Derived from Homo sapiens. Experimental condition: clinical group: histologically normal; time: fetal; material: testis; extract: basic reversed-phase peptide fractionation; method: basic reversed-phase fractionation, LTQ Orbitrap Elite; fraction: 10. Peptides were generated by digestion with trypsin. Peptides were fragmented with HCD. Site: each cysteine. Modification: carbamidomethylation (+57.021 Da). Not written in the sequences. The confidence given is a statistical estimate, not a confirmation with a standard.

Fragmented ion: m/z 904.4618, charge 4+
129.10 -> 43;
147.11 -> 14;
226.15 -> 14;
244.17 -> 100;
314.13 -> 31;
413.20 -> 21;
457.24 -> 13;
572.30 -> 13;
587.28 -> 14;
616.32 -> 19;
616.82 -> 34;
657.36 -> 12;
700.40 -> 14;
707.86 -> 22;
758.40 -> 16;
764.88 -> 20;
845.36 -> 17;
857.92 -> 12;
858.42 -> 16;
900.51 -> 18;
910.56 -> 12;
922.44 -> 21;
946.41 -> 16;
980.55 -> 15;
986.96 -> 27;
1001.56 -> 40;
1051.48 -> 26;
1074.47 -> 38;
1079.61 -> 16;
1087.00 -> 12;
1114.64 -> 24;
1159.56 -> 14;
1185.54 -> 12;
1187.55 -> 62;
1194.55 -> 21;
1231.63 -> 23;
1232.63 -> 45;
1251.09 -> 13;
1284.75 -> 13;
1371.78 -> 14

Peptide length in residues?
32 residues.

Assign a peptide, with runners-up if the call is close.
VRESDEETQIKVNWEEEAASGLLTSLKDNVPK
P(correct): 99%

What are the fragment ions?
m/z 129.10: y1-H2O
m/z 147.11: y1
m/z 226.15: y2-H2O
m/z 244.17: y2
m/z 457.24: int. KDNV
m/z 572.30: y5
m/z 587.28: b5
m/z 700.40: y6
m/z 707.86: b12(2+)
m/z 764.88: b13(2+)
m/z 845.36: b7
m/z 857.92: b14(2+)
m/z 858.42: b14(2+) iso1
m/z 900.51: y8
m/z 922.44: b15(2+)
m/z 946.41: b8
m/z 986.96: b16(2+)
m/z 1001.56: y9
m/z 1051.48: b17(2+)
m/z 1074.47: b9
m/z 1087.00: b18(2+)
m/z 1114.64: y10
m/z 1159.56: a10
m/z 1185.54: b21-H2O(2+)
m/z 1187.55: b10
m/z 1194.55: b21(2+)
m/z 1251.09: b22(2+)
m/z 1284.75: y12
m/z 1371.78: y13

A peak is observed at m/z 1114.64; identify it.
The ion y10 accounts for m/z 1114.64: the last 10 residues (LTSLKDNVPK), charge 1+.

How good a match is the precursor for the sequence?
Computed m/z 904.4601, giving +1.9 ppm error.

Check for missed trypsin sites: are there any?
3, C-terminal to R2, K11 and K27.

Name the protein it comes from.
Apolipoprotein B-100 (APOB, P04114), residues 4045 to 4076.